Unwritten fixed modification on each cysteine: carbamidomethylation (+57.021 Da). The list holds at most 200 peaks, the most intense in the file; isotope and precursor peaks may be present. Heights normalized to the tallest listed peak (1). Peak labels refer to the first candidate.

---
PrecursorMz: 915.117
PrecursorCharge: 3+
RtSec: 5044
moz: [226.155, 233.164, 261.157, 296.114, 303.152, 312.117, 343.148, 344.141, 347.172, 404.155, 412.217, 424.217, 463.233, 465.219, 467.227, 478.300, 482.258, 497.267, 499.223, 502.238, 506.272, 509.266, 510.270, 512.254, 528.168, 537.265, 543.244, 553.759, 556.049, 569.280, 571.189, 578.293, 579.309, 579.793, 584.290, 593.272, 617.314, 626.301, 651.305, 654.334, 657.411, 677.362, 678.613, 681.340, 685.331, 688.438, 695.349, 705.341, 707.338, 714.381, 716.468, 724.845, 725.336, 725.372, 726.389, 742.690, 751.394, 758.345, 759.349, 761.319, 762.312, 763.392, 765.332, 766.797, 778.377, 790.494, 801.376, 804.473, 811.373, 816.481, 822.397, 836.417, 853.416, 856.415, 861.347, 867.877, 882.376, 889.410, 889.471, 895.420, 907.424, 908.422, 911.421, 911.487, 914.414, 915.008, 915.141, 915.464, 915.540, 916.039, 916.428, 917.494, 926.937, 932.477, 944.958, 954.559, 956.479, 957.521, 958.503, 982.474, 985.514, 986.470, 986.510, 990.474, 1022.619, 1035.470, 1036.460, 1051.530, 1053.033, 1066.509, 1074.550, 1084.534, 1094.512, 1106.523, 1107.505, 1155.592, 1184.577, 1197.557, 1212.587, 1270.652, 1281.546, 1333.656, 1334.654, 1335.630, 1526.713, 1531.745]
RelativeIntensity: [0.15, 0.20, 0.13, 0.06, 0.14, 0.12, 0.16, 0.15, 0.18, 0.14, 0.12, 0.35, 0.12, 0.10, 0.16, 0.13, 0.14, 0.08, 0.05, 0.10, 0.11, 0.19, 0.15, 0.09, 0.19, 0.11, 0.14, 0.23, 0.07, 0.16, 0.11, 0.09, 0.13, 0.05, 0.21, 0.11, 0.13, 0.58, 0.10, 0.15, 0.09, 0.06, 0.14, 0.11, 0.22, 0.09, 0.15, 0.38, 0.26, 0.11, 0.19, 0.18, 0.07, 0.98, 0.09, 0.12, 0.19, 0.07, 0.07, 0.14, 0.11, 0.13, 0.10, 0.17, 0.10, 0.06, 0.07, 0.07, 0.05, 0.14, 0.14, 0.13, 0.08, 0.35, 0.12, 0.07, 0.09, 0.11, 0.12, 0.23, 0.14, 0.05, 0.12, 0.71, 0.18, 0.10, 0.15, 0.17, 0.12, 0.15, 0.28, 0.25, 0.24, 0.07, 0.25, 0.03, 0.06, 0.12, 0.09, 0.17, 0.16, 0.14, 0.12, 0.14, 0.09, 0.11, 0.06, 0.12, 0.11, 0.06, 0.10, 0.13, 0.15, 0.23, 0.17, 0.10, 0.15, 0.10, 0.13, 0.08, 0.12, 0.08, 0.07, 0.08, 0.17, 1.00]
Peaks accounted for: y15 1531.745; b6 725.372; b5 626.301; b3 424.217; b7 856.415; y6 707.338; y10^2+ 553.759; y10 1106.523; a2 233.164; y16-17^2+ 822.397; y8 907.424; b2 261.157; b10 1212.587; y8-18 889.410; y7-64 714.381; y9 1035.470; internal-YMAV 465.219; y7 778.377; y5 578.293; y13 1333.656; y13 iso1 1334.654; b9-17 1066.509; y8 iso1 908.422
ID: FLYMAVMVQEPTGGIAQEAEM(ox)ANVK
Match probability: 90%
Modified residues: oxidation on M21; Bond coverage: 13 of 24; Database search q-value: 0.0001; Source protein: Complement C5 (C5, A0A674CVF2)

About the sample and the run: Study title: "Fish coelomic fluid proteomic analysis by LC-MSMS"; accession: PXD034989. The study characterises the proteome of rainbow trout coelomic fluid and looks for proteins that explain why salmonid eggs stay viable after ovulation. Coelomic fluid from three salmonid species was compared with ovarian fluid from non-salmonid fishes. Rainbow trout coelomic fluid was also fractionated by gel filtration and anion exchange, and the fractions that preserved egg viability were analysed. Digestion protease: trypsin. MS instrument: timsTOF Pro.